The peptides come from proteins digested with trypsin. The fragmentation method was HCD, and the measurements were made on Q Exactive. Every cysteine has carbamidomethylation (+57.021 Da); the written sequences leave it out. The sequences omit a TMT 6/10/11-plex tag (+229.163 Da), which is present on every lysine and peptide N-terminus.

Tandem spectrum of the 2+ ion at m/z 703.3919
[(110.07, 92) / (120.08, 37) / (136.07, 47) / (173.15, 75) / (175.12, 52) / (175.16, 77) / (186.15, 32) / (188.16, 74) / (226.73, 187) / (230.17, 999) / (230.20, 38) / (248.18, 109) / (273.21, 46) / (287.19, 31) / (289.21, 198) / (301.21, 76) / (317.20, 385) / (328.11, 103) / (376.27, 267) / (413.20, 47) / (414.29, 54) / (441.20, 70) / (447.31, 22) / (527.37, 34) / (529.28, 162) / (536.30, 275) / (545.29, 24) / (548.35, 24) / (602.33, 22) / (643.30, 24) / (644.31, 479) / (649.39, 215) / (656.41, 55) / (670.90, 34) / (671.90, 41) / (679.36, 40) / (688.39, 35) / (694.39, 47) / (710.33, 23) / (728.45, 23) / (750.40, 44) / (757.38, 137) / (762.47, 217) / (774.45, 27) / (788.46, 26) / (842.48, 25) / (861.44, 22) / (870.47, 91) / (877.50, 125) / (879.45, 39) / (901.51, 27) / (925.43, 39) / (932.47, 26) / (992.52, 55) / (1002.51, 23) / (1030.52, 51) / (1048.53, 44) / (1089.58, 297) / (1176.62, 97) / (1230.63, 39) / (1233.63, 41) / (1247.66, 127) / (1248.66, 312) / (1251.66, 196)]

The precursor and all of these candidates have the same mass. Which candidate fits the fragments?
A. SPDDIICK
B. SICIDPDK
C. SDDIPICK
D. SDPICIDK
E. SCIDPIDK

The answer is A, SPDDIICK. Compare the matched b and y ions: 13 for A, 5 for B, 9 for C, 7 for D and 5 for E.

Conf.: 0.99
Identified fragments:
  230.17 tag ion
  289.21 a1
  317.20 b1
  328.11 int(PDD)
  376.27 y1
  441.20 int(PDDI)
  529.28 b3
  536.30 y2
  545.29 y7²⁺
  644.31 b4
  649.39 y3
  694.39 precursor-H2O²⁺
  757.38 b5
  762.47 y4
  842.48 a6
  870.47 b6
  877.50 y5
  992.52 y6
  1089.58 y7